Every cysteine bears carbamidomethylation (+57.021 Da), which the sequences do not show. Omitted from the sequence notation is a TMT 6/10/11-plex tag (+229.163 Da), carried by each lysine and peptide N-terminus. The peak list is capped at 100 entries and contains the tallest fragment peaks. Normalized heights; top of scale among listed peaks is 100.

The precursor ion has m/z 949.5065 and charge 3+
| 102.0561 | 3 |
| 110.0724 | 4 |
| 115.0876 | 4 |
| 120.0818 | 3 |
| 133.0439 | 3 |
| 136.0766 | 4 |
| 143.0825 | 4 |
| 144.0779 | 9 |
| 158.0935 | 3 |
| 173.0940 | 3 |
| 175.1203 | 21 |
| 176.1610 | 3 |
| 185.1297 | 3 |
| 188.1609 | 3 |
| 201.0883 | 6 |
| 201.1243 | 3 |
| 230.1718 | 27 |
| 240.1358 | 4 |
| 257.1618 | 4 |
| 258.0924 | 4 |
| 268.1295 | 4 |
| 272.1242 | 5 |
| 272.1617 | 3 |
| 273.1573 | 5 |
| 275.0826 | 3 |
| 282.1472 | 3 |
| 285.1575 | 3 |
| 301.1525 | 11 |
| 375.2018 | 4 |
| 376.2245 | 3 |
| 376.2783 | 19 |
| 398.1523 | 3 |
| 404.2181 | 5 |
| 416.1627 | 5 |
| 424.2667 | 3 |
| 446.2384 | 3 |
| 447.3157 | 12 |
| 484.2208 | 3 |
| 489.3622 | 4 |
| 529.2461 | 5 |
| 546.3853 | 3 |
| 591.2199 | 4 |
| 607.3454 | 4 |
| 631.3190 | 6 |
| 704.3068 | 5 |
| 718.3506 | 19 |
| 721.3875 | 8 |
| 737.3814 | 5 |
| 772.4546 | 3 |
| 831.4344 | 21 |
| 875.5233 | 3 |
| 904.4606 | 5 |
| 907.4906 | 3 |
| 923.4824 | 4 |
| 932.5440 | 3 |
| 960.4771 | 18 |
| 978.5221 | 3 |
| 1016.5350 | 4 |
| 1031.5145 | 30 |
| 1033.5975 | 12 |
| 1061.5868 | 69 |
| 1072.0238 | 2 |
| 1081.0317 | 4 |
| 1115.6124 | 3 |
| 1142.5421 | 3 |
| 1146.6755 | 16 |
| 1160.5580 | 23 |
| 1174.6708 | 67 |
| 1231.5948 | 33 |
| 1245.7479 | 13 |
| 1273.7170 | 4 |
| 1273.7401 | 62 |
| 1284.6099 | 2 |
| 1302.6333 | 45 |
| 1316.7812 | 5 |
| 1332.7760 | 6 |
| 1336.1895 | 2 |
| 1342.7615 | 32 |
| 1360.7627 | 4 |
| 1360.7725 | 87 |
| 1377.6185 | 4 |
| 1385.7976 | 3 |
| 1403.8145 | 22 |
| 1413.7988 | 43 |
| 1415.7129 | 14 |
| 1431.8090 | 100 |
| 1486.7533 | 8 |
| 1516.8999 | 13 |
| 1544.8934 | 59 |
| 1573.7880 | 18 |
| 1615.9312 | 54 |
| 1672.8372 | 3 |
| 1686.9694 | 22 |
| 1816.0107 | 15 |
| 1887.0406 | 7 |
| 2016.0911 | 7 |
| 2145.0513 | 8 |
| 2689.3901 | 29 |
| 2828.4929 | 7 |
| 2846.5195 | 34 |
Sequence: no reliable match
Neutral mass: 2845.498 Da

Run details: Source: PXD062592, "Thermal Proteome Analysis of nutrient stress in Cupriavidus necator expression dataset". Species of origin: Cupriavidus necator H16. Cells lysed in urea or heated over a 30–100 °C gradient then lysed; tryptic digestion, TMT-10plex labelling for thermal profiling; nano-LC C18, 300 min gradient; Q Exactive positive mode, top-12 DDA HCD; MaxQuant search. Conditions of this sample: strain: H16; material: cells. The digestion used trypsin. The spectra were recorded on Q Exactive. The peak lists were processed by MaxQuant, which moves fragments of known charge to their 1+ m/z.